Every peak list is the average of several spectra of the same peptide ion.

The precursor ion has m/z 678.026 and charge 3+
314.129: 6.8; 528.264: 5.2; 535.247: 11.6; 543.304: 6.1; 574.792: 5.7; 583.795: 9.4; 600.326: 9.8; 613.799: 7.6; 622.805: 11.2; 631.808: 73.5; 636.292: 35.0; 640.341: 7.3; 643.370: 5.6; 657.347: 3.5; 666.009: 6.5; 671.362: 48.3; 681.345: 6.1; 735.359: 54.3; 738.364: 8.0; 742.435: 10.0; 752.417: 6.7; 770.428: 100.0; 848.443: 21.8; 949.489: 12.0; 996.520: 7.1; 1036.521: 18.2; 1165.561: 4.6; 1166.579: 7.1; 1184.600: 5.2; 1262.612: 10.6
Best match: KDSVIGAVPESTLVTC(+57.02)IDK
Confidence in the match: 0.99
Other candidates: n/a
Modified residues: carbamidomethylation on C16; Elemental formula: C87H150N22O31S; Share of listed intensity explained: 94%; Bond coverage: 11 of 18
Peaks accounted for:
b3-NH3+	314.129
PESTL internal	528.264
y4+	535.247
b5+	543.304
b12-H2O++	583.795
b6+	600.326
y11-H2O++	622.805
y11++	631.808
y5+	636.292
b13-H2O++	640.341
a7+	643.370
b7+	671.362
y12++	681.345
y6+	735.359
a8+	742.435
b8-H2O+	752.417
b8+	770.428
y7+	848.443
y8+	949.489
b10+	996.520
y9+	1036.521
y10+	1165.561
b12-H2O+	1166.579
b12+	1184.600
y11+	1262.612

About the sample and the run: organism=Zea mays. MS/MS fragmentation: CID.